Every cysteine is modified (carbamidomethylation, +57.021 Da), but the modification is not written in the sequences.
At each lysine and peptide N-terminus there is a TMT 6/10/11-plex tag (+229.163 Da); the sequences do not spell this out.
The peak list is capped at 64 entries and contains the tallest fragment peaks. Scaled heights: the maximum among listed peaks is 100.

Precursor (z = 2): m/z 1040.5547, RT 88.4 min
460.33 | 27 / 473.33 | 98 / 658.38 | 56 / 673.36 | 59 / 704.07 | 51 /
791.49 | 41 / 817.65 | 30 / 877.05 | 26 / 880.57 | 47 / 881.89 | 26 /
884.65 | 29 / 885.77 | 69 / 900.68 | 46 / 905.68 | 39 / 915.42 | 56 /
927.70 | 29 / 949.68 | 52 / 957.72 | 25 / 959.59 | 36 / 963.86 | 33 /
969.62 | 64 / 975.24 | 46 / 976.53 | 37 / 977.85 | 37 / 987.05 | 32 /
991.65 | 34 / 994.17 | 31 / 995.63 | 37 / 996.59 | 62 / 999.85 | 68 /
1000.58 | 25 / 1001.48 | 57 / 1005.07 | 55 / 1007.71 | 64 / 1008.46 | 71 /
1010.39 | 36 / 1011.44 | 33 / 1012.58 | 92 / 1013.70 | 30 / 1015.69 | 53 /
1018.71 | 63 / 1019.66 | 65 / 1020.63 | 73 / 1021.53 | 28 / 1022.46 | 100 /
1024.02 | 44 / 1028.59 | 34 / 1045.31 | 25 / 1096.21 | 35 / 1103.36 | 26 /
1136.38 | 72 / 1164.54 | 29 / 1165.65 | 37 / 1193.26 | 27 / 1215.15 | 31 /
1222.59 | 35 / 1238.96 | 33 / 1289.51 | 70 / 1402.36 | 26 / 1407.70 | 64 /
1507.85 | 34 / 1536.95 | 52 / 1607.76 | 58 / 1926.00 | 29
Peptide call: TEIMSPLYQDEAPK
How sure: 0.99
Runners-up: none
PTMs: only the fixed ones
Elemental formula: C87[13C]8H152N18[15N]2O29S
Error: -0.7 ppm
Matched intensity: 18%
Backbone bonds with an ion: 7 of 13
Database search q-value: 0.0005
Protein match: pre-rRNA 2'-O-ribose RNA methyltransferase FTSJ3 (FTSJ3, Q8IY81)
Organism: Homo sapiens
Observed mass: 2079.095 Da
Residues whose order the peaks leave open: T1-E2, M4-S5, P6-L7, Q9-D10, E11-A12, P13-K14
Ions assigned:
473.33 → y2
1289.51 → y9
1407.70 → b10
673.36 → y4
1607.76 → b12
1001.48 → b7
791.49 → b5
1507.85 → y11
1164.54 → b8
460.33 → b2

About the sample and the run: The sample originates from Homo sapiens. Sample conditions: fraction: 2. Enzyme: trypsin. How were the spectra acquired? On Orbitrap Fusion Lumos, using CID. Fragment tolerance: 0.5 m/z.